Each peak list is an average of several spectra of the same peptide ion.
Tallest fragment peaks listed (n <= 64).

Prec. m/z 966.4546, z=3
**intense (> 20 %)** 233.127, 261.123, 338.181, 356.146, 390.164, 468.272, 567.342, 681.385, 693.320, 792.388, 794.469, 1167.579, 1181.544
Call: [+304.2054]-YVGGIEEDMVDGFPYEVPEEYR
Estimated probability: 90%
Could also be: nothing close
Chemical formula: C124[13C]7H189N28[15N]O43S | Bond coverage: 9 of 21 | Protein match: Peptidyl-prolyl cis-trans isomerase CYP38, chloroplastic (CYP38, Q9SSA5)
Peak labels:
| m/z | ion |
|---|---|
| 338.181 | y2 |
| 693.320 | y5 |
| 792.388 | y6 |
| 1181.544 | y9 |
| 468.272 | b1 |
| 567.342 | b2 |
| 681.385 | b4 |
| 794.469 | b5 |
| 1167.579 | b8 |
| 233.127 | int(PY-CO) |
| 261.123 | int(PY) |
| 356.146 | int(PEE) |
| 390.164 | int(PYE) |

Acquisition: The biological material was derived from Arabidopsis thaliana. Fragmentation = HCD.